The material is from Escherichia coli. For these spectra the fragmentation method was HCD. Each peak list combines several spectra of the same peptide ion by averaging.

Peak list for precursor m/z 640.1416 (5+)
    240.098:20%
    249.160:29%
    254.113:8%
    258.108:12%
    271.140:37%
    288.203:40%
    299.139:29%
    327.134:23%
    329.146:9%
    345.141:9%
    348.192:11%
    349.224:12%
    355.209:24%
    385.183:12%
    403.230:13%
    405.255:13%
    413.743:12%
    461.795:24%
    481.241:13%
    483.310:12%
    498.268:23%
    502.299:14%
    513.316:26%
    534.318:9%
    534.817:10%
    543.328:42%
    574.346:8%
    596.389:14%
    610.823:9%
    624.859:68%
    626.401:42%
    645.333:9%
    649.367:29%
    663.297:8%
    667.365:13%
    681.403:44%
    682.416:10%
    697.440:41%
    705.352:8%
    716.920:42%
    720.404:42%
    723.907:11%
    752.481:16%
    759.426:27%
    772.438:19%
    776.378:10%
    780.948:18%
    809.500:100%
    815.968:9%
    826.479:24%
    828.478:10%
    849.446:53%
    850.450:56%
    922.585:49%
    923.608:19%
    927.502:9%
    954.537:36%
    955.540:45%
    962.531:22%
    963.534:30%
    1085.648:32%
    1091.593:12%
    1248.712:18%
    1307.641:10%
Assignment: NGVNLFAGDKYAGLSEQALYYIGGVIKHAK, 99%
Backbone bonds with an ion: 16 of 29
Residues the ladder does not order: N1-V3, A7-G13, L14-E16, G24-V25, H28-K30
Peaks accounted for:
* 809.500 = y8
* 624.859 = y11++
* 922.585 = y9
* 681.403 = y12++
* 716.920 = y13++
* 543.328 = y10++
* 271.140 = b3
* 1085.648 = y10
* 299.139 = YY-CO internal
* 461.795 = y9++
* 355.209 = y3
* 327.134 = YY internal
* 498.268 = b5
* 240.098 = EQ-H2O internal
* 772.438 = y14-NH3++
* 780.948 = y14++
* 1248.712 = y11
* 752.481 = y7
* 596.389 = y5
* 481.241 = b5-NH3
* 405.255 = y8++
* 258.108 = EQ internal
* 385.183 = b4
* 483.310 = y4
* 348.192 = ALY internal
* 534.817 = y10-NH3++
* 1307.641 = b13
* 645.333 = b6
* 345.141 = SEQ internal
* 329.146 = EQA internal
* 254.113 = b3-NH3